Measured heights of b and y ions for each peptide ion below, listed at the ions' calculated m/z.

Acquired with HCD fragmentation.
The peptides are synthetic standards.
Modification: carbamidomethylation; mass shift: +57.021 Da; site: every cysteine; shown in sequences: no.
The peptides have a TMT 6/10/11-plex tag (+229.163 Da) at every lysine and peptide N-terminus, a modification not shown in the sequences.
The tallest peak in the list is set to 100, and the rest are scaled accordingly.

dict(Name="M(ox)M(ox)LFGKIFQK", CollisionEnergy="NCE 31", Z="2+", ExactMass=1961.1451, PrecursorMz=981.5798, ions={
    376.276: (100, "y1"),
    377.206: (28, "b1"),
    504.334: (42, "y2"),
    524.241: (9, "b2"),
    589.887: (14, "y6++"),
    637.325: (16, "b3"),
    651.403: (61, "y3"),
    663.421: (17, "y7++"),
    719.963: (11, "y8++"),
    764.487: (35, "y4"),
    793.481: (21, "y9++"),
    793.946: (21, "b9++"),
    1121.745: (13, "y5"),
    1178.766: (67, "y6"),
    1198.673: (14, "b6"),
    1311.757: (16, "b7"),
    1325.835: (47, "y7"),
    1438.919: (19, "y8"),
    1585.954: (14, "y9")
})

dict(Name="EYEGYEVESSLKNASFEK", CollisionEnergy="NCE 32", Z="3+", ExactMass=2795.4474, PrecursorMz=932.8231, ions={
    359.213: (75, "b1"),
    376.276: (75, "y1"),
    522.276: (25, "b2"),
    641.382: (25, "y7++"),
    651.319: (75, "b3"),
    652.387: (25, "y3"),
    739.419: (50, "y4"),
    784.956: (75, "y10++"),
    810.456: (25, "y5"),
    849.477: (25, "y11++"),
    899.012: (50, "y12++"),
    924.499: (75, "y6"),
    936.985: (100, "b12++"),
    963.533: (25, "y13++"),
    994.007: (25, "b13++"),
    1000.446: (50, "b6"),
    1029.525: (50, "b14++"),
    1073.575: (75, "y15++"),
    1138.097: (25, "y16++"),
    1211.097: (25, "b17++"),
    1219.628: (25, "y17++")
})

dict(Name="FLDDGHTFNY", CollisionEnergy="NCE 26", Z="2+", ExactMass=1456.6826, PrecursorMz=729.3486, ions={
    182.081: (1, "y1"),
    296.124: (13, "y2"),
    377.239: (3, "b1"),
    443.193: (6, "y3"),
    457.732: (38, "b6++"),
    490.323: (3, "b2"),
    508.256: (92, "b7++"),
    544.240: (6, "y4"),
    581.790: (32, "b8++"),
    605.350: (18, "b3"),
    638.812: (100, "b9++"),
    681.299: (3, "y5"),
    738.321: (7, "y6"),
    777.398: (23, "b5"),
    853.348: (5, "y7"),
    914.457: (29, "b6"),
    1015.505: (13, "b7"),
    1081.458: (1, "y9"),
    1162.573: (3, "b8")
})

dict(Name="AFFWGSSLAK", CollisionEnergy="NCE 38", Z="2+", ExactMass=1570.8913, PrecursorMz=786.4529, ions={
    301.207: (96, "b1"),
    376.276: (65, "y1"),
    447.313: (51, "y2"),
    448.276: (100, "b2"),
    560.397: (22, "y3"),
    595.344: (80, "b3"),
    636.353: (2, "y9++"),
    647.429: (23, "y4"),
    734.461: (22, "y5"),
    781.423: (25, "b4"),
    791.482: (67, "y6"),
    838.445: (16, "b5"),
    925.477: (13, "b6"),
    977.562: (37, "y7"),
    1012.509: (15, "b7"),
    1124.630: (19, "y8"),
    1125.593: (15, "b8"),
    1196.630: (9, "b9"),
    1271.699: (13, "y9")
})

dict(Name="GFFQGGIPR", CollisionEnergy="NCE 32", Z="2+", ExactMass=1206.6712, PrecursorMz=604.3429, ions={
    175.119: (24, "y1"),
    272.172: (36, "y2"),
    287.192: (18, "b1"),
    385.256: (3, "y3"),
    434.260: (21, "b2"),
    442.277: (4, "y4"),
    499.299: (15, "y5"),
    581.328: (20, "b3"),
    627.357: (12, "y6"),
    709.387: (18, "b4"),
    766.409: (11, "b5"),
    774.426: (20, "y7"),
    823.430: (100, "b6"),
    921.494: (14, "y8"),
    936.514: (71, "b7")
})

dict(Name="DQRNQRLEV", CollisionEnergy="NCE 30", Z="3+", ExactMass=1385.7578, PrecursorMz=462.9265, ions={
    118.086: (2, "y1"),
    315.182: (2, "b3++"),
    345.197: (58, "b1"),
    372.204: (1, "b4++"),
    473.256: (2, "b2"),
    521.791: (100, "y8++"),
    758.416: (1, "y6")
})

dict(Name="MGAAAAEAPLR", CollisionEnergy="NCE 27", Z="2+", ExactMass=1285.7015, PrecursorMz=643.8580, ions={
    175.119: (34, "y1"),
    361.211: (29, "b1"),
    385.256: (10, "y3"),
    418.232: (7, "b2"),
    456.293: (100, "y4"),
    489.269: (12, "b3"),
    560.306: (13, "b4"),
    631.344: (17, "b5"),
    656.373: (5, "y6"),
    702.381: (17, "b6"),
    727.410: (9, "y7"),
    798.447: (11, "y8"),
    831.423: (77, "b7"),
    869.484: (5, "y9"),
    902.460: (34, "b8"),
    926.505: (32, "y10"),
    1112.597: (11, "b10")
})

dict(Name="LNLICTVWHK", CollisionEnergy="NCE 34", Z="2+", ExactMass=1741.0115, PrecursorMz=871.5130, ions={
    343.254: (38, "b1"),
    376.276: (100, "y1"),
    457.297: (31, "b2"),
    513.335: (62, "y2"),
    570.381: (38, "b3"),
    683.465: (37, "b4"),
    699.414: (41, "y3"),
    798.482: (14, "y4"),
    843.496: (20, "b5"),
    899.530: (15, "y5"),
    944.544: (23, "b6"),
    1043.612: (37, "b7"),
    1059.561: (38, "y6"),
    1172.645: (16, "y7"),
    1229.691: (22, "b8"),
    1285.729: (9, "y8"),
    1366.750: (20, "b9"),
    1399.772: (19, "y9")
})

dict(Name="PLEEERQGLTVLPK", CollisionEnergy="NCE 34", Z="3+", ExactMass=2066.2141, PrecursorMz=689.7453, ions={
    376.276: (18, "y1"),
    473.328: (100, "y2"),
    492.272: (18, "b6++"),
    569.350: (9, "b3"),
    586.413: (18, "y3"),
    620.901: (18, "y9++"),
    685.422: (45, "y10++"),
    691.878: (18, "b10++"),
    698.392: (27, "b4"),
    741.412: (18, "b11++"),
    749.943: (9, "y11++"),
    786.529: (9, "y5"),
    797.954: (27, "b12++")
})

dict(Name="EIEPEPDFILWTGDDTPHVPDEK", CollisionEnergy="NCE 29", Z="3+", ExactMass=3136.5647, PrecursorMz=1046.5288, ions={
    359.213: (11, "b1"),
    376.276: (11, "y1"),
    472.297: (7, "b2"),
    505.318: (14, "y2"),
    525.793: (11, "y7++"),
    601.339: (29, "b3"),
    717.398: (100, "y4"),
    770.378: (4, "y12++"),
    816.466: (14, "y5"),
    827.435: (25, "b5"),
    863.418: (4, "y13++"),
    953.525: (7, "y6"),
    1039.515: (21, "b7"),
    1050.578: (18, "y7"),
    1161.560: (11, "b18++"),
    1186.583: (14, "b8"),
    1211.094: (7, "b19++"),
    1299.667: (14, "b9"),
    1412.751: (14, "b10"),
    1438.701: (7, "y11"),
    1539.749: (7, "y12")
})